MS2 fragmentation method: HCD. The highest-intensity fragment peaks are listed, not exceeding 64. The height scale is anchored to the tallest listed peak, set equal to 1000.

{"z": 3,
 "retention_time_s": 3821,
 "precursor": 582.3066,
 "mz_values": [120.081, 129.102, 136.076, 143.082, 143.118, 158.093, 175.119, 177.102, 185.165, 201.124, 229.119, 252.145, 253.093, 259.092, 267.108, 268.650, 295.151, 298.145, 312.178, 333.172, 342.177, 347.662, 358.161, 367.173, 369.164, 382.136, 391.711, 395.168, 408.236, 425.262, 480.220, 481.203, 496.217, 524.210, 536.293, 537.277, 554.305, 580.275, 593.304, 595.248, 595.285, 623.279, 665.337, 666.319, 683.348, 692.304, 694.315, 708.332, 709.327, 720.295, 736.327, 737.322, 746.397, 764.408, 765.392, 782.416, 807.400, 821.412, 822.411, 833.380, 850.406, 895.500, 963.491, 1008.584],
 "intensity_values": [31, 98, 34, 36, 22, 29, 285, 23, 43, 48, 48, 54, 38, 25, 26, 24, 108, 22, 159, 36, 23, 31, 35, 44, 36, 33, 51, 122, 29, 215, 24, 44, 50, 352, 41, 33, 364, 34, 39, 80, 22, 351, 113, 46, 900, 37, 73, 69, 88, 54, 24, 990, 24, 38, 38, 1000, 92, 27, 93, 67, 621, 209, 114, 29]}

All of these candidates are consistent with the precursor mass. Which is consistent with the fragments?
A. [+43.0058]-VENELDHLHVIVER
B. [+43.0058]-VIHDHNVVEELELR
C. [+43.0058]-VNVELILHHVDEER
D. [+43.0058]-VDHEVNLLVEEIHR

D, which is [+43.0058]-VDHEVNLLVEEIHR.

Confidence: high
Explained peaks: y1 +R at 175.119, y2 +H at 312.178, y3 +I at 425.262, y4 +E at 554.305, y5 +E at 683.348, y5(2+) at 342.177, y6 +V at 782.416, y6(2+) at 391.711, y7 +L at 895.500, y8 +L at 1008.584, b1 +[+43.0058]-V at 143.082, b3 +DH at 395.168, b4 +E at 524.210, b5 +V at 623.279, b6 +N at 737.322, b6(2+) at 369.164, b7 +L at 850.406, b8 +L at 963.491, y1-17 at 158.093, y2-17 at 295.151, y3-17 at 408.236, y4-18 at 536.293, y4-17 at 537.277, y4-18(2+) at 268.650, y5-18 at 665.337, y5-17 at 666.319, y5-18(2+) at 333.172, y6-18 at 764.408, y6-17 at 765.392, b6-17 at 720.295, b7-17 at 833.380, a3 at 367.173, a4 at 496.217, a5 at 595.285, a6 at 709.327, a7 at 822.411, int EV-28 at 201.124, int EV at 229.119, int DH at 253.093, int EE at 259.092, int HE at 267.108, int VEE at 358.161, int DHE at 382.136, int HEVN at 480.220, int DHEV at 481.203